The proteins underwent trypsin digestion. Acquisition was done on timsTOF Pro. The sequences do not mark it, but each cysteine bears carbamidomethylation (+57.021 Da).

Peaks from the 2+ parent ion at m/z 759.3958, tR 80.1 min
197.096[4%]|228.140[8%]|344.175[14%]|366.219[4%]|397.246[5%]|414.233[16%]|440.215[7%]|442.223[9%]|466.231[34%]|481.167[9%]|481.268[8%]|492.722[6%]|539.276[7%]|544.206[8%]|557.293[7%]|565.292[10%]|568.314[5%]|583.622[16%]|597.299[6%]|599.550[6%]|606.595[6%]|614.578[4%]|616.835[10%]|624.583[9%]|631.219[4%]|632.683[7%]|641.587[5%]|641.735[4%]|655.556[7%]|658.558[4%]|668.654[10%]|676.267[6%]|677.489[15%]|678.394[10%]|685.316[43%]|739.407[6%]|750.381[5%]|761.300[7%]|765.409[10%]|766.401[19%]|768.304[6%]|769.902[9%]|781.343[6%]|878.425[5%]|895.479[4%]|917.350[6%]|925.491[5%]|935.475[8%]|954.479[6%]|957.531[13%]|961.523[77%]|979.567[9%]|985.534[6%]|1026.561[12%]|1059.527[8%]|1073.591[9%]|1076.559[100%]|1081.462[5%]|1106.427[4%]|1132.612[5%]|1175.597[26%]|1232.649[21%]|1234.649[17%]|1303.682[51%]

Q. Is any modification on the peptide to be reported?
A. No reportable modification.

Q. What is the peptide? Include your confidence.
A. DVAGVDPVSLVGFDK (99%)

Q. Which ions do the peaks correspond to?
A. b2-H2O+ (197.096), a5+ (414.233), b5+ (442.223), y4+ (466.231), y9++ (481.268), y5+ (565.292), y12++ (616.835), y6+ (678.394), parent-H2O++ (750.381), y7+ (765.409), b10-H2O+ (935.475), y9+ (961.523), y10-NH3+ (1059.527), y10+ (1076.559), y12+ (1232.649), y13+ (1303.682)

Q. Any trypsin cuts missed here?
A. Count: 0.